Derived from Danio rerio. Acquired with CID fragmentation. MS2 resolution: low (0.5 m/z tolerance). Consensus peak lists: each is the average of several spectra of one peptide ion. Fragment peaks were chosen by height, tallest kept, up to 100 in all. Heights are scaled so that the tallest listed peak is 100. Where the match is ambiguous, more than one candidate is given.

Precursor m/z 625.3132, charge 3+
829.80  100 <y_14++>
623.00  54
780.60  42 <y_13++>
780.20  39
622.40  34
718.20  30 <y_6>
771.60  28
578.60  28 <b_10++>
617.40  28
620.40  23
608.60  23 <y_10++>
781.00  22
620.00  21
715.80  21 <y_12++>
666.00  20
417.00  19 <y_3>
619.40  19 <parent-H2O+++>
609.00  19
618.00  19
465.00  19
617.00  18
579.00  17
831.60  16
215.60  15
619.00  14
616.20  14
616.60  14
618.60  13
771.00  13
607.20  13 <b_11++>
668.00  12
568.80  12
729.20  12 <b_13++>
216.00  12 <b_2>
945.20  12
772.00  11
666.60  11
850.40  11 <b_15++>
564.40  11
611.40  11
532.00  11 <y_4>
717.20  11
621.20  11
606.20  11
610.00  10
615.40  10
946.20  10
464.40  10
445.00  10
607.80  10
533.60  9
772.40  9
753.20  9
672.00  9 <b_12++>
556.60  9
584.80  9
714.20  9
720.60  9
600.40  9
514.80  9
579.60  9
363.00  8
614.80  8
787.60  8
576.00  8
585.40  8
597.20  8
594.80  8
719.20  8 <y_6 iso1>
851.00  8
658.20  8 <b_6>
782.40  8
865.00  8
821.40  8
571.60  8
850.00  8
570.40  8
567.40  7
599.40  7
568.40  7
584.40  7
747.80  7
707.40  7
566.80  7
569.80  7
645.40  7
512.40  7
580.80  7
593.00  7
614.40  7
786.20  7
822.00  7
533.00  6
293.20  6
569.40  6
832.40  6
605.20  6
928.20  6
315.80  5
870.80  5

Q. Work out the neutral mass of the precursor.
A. 1872.918 Da [(m/z − 1.00728) × 3].

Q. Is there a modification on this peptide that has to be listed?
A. No modification to report.

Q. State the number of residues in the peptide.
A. A total of 16 residues.

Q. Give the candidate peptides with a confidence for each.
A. SKVEVDRDNLGEDIER (99%)

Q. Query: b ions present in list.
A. b2, b6, b10, b11, b12, b13 and b15.

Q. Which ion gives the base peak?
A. It is y_14++ at m/z 829.80: the last 14 residues (VEVDRDNLGEDIER), charge 2+.

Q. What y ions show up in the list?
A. y3, y4, y6, y10, y12, y13 and y14.

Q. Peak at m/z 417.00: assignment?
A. m/z 417.00 corresponds to y_3, i.e. the last 3 residues (IER), charge 1+.